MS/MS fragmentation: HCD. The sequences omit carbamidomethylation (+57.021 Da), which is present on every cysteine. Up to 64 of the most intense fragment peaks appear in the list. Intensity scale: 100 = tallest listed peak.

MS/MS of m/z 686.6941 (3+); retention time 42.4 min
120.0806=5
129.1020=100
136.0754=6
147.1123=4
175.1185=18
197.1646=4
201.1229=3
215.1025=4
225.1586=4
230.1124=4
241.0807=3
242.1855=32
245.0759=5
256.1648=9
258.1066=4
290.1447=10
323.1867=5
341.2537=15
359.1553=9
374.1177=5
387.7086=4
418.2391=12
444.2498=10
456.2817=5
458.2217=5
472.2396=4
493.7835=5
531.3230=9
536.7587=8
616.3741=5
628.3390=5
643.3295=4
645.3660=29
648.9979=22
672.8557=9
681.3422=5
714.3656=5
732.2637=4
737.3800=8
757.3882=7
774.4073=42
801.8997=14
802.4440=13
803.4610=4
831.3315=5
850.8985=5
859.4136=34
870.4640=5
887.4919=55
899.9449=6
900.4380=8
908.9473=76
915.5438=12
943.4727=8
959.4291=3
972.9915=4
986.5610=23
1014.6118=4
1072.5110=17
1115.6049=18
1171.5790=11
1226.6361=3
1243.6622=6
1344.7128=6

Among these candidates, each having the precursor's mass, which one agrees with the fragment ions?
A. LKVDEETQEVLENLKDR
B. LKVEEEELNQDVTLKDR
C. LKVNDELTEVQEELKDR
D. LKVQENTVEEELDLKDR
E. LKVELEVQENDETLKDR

Answer: A (LKVDEETQEVLENLKDR).

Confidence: very high, 99%
Interpreted peaks:
m/z 908.95: y15 2+
m/z 887.49: y7
m/z 774.41: y6
m/z 859.41: y14 2+
m/z 242.19: b2
m/z 645.37: y5
m/z 986.56: y8
m/z 649.00: y16 3+
m/z 175.12: y1
m/z 1115.60: y9
m/z 1072.51: b9
m/z 341.25: b3
m/z 801.90: y13 2+
m/z 418.24: y3
m/z 1171.58: b10
m/z 444.25: y7 2+
m/z 290.14: y2
m/z 359.16: int ETQ
m/z 531.32: y4
m/z 672.86: y11 2+
m/z 900.44: y15-NH3 2+
m/z 536.76: b9 2+
m/z 737.38: y12 2+
m/z 943.47: b8
m/z 757.39: y6-NH3
m/z 1243.66: y10
m/z 899.94: y15-H2O 2+
m/z 1344.71: y11
m/z 870.46: y7-NH3
m/z 245.08: int DE
m/z 628.34: y5-NH3
m/z 456.28: b4
m/z 714.37: b6
m/z 493.78: y8 2+
m/z 458.22: int TQEV
m/z 374.12: int DEE
m/z 850.90: y14-NH3 2+
m/z 323.19: y5 2+
m/z 472.24: b8 2+
m/z 972.99: y16 2+
m/z 230.11: int TQ
m/z 387.71: y6 2+
m/z 215.10: int VD
m/z 258.11: int QE
m/z 225.16: b2-NH3
m/z 1226.64: y10-NH3